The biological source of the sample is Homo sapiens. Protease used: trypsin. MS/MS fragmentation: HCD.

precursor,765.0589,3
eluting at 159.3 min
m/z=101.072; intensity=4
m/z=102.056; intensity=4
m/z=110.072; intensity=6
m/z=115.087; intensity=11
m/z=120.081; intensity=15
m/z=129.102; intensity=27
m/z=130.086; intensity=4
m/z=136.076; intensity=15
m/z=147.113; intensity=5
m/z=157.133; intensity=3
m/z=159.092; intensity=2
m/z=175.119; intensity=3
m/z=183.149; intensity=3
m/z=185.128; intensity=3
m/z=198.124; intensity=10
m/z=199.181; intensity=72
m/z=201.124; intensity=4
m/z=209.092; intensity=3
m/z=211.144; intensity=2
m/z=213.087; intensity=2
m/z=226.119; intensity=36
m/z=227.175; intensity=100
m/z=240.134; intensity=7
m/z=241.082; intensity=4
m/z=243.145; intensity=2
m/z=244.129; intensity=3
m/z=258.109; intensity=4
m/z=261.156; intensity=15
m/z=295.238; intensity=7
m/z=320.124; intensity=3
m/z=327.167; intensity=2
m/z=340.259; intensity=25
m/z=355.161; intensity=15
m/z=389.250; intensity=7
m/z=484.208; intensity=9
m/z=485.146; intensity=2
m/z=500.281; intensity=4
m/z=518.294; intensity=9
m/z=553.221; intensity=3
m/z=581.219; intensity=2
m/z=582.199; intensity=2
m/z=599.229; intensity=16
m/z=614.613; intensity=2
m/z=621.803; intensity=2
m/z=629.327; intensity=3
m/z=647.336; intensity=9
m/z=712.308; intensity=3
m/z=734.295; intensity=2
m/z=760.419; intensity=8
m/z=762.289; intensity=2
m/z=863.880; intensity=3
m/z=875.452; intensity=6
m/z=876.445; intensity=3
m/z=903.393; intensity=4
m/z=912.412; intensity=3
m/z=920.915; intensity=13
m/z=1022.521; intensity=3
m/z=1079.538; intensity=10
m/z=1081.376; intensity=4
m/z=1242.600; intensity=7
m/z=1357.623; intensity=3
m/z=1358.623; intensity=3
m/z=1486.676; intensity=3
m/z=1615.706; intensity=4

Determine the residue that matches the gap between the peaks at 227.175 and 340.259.
Between the peaks lies a gap of 113.084, matching leucine or isoleucine (L/I), for which the residue mass is 113.084.

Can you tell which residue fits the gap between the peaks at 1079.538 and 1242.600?
Peak-to-peak difference 163.062; matches tyrosine (Y), residue mass 163.063.

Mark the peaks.
147.113 → y1 +K
261.156 → y2 +N
389.250 → y3 +K
518.294 → y4 +E
647.336 → y5 +E
760.419 → y6 +I
875.452 → y7 +D
1022.521 → y8 +F
1079.538 → y9 +G
1242.600 → y10 +Y
621.803 → y10++
1357.623 → y11 +D
1486.676 → y12 +E
1615.706 → y13 +E
920.915 → y15++ +PQ
227.175 → b2 +LL
340.259 → b3 +I
129.102 → y1-H2O
130.086 → y1-NH3
243.145 → y2-H2O
244.129 → y2-NH3
500.281 → y4-H2O
629.327 → y5-H2O
863.880 → y14-NH3++
199.181 → a2
183.149 → internal-LP-CO
198.124 → internal-PQ-CO
211.144 → internal-LP
226.119 → internal-PQ
258.109 → internal-QE
320.124 → internal-GFD
355.161 → internal-PQE
599.229 → internal-PQEED
762.289 → internal-PQEEDY
101.072 → Q immonium
102.056 → E immonium
120.081 → F immonium
136.076 → Y immonium
1358.623 → y11 isotope

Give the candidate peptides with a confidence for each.
LLILPQEEDYGFDIEEKNK (confidence 0.99)

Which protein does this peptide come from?
Phosphatidylinositol 3,4,5-trisphosphate-dependent Rac exchanger 1 protein (PREX1, Q8TCU6), residues 626 to 644.

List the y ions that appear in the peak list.
y1, y2, y3, y4, y5, y6, y7, y8, y9, y10, y11, y12, y13 and y15.

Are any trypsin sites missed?
1, after K17.

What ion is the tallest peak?
That peak, m/z 227.175, is b2: the first 2 residues (LL), charge 1+.